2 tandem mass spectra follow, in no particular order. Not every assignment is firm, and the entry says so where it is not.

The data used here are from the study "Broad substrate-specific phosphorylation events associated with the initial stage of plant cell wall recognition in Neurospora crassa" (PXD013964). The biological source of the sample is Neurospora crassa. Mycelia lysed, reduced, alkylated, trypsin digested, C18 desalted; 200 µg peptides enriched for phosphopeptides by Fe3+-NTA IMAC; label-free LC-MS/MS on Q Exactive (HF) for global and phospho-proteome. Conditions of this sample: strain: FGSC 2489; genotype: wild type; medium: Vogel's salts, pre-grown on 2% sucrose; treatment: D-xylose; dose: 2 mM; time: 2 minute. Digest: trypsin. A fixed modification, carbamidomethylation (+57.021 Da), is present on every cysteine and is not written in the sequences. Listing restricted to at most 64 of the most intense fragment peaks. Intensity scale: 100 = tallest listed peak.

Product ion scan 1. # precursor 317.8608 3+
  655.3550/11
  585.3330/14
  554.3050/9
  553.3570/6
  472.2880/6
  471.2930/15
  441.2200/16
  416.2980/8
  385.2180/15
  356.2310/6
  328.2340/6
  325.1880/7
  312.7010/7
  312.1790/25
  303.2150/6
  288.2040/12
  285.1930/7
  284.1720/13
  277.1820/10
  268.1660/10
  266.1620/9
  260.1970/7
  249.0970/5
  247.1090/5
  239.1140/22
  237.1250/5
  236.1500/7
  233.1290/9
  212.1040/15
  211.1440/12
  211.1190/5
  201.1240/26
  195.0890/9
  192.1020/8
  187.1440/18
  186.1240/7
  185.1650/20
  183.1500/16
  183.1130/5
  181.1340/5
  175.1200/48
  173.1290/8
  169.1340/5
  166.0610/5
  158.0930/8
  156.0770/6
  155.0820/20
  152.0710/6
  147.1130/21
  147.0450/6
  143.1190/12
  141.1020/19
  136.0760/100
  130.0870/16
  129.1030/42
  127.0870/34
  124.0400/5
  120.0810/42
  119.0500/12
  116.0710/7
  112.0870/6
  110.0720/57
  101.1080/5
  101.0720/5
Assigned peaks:
147.1130: y1
303.2150: y2
416.2980: y3
553.3570: y4
277.1820: y4(2+)
312.7010: y5(2+)
325.1880: b6(2+)
129.1030: y1-18
130.0870: y1-17
201.1240: a2
101.1080: immonium K
110.0720: immonium H
112.0870: immonium R-17
Best hit: DLVAHIRK
Estimated confidence: 0.80
Alternative assignments: GPLVTVTHK (0.15)
The fragments do not clearly separate these candidates.

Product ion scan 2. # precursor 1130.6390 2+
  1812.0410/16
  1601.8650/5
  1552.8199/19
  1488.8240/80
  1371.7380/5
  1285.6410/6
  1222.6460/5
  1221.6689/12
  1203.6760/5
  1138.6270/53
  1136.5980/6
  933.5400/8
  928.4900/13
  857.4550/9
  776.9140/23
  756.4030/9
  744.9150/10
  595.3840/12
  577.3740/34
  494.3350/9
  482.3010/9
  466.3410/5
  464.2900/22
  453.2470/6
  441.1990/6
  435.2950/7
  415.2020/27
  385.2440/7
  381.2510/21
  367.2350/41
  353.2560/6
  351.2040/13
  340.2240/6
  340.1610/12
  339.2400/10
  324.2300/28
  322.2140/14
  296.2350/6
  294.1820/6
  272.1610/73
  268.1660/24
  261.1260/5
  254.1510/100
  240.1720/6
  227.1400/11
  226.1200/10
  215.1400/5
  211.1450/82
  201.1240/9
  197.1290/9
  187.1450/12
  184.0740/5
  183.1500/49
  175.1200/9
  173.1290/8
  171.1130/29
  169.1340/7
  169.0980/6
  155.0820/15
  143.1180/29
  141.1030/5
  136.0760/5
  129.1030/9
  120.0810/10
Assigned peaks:
175.1200: y1
756.4030: y6
857.4550: y7
928.4900: y8
1138.6270: y10
1552.8199: y14
776.9140: y14(2+)
171.1130: b2
272.1610: b3
385.2440: b4
482.3010: b5
595.3840: b6
1221.6689: y11-64
1488.8240: y14-64
744.9150: y14-64(2+)
1812.0410: y17-64
254.1510: b3-18
367.2350: b4-18
464.2900: b5-18
577.3740: b6-18
143.1180: a2
155.0820: internal PG
183.1500: internal IP-28
187.1450: internal IT-28
197.1290: internal IT-18
211.1450: internal IP
215.1400: internal IT
261.1260: internal IM[+15.9949]
268.1660: internal IPG
324.2300: internal IPI
381.2510: internal IIPG
415.2020: internal PGIM[+15.9949]
120.0810: immonium F
136.0760: immonium Y
Best hit: GITIPIIPGIM[+15.9949]PIATYASFIR
Estimated confidence: 0.99